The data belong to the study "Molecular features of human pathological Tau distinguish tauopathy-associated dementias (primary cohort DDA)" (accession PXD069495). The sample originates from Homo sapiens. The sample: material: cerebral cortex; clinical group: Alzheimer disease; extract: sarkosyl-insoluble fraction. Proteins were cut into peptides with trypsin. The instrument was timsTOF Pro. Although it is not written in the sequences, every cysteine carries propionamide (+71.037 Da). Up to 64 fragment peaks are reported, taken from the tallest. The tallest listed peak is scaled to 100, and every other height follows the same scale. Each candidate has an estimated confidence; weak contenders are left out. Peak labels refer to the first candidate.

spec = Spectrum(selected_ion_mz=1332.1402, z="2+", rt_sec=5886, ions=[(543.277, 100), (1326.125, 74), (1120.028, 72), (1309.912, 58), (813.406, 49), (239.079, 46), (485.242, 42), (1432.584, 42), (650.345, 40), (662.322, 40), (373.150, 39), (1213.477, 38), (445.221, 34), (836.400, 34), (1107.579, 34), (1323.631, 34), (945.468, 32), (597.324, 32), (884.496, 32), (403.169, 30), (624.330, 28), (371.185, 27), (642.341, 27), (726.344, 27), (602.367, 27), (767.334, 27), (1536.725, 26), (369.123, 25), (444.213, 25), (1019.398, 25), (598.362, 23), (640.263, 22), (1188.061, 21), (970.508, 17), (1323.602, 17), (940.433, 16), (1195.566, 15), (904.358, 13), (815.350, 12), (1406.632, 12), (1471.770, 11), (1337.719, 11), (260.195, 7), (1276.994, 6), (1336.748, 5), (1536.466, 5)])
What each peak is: 813.406 is y7+, 444.213 is b4+, 543.277 is b5+ +V, 642.341 is b6+ +V, 624.330 is b6-H2O+, 1323.631 is prec-NH3++
Plausible peptides:
  SELNVVLQNMNQVYSMSSTYIDK (possible, 60%)
Observed mass: 2662.266 Da